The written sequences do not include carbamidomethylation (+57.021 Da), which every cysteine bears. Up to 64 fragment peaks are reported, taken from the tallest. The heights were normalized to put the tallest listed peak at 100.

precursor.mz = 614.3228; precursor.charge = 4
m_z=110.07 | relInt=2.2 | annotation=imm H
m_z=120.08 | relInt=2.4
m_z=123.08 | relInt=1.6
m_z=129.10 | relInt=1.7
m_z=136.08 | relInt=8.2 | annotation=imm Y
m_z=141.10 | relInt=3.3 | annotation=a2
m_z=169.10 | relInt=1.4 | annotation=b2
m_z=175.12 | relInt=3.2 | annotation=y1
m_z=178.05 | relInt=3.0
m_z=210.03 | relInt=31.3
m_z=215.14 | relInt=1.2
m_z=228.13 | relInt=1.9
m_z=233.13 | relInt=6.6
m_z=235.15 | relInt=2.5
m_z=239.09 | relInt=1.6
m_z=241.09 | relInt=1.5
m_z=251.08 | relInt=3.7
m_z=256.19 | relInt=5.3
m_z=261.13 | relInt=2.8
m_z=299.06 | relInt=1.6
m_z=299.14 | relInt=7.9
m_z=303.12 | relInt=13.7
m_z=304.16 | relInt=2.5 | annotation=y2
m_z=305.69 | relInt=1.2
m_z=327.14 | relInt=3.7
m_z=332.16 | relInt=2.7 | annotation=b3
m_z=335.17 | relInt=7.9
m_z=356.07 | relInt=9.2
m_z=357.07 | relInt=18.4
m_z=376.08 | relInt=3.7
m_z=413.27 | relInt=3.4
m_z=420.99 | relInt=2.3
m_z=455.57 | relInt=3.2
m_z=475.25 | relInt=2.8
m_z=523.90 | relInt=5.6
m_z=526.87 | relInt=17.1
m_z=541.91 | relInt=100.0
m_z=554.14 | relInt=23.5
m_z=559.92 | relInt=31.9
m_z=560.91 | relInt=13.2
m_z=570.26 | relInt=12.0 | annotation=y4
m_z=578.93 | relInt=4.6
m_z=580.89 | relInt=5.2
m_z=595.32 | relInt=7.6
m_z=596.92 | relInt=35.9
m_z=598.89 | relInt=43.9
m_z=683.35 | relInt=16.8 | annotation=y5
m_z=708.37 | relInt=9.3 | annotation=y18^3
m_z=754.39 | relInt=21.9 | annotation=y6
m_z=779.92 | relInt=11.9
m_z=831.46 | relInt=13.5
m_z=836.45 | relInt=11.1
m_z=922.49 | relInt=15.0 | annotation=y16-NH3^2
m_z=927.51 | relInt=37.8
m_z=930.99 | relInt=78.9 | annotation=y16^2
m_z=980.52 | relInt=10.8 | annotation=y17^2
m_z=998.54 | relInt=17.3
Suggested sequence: APYYVW(kyn)IGRLPSVGHALHEER
Probability correct: 35%
Precursor neutral mass: 2453.262 Da

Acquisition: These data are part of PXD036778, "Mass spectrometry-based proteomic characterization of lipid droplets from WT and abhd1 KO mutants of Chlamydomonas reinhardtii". Species of origin: Chlamydomonas reinhardtii. The sample: material: isolated lipid droplets; treatment: nitrogen starvation; genotype: abhd1-2 knockout. Protein cleavage by trypsin. Spectra were acquired on Q Exactive HF.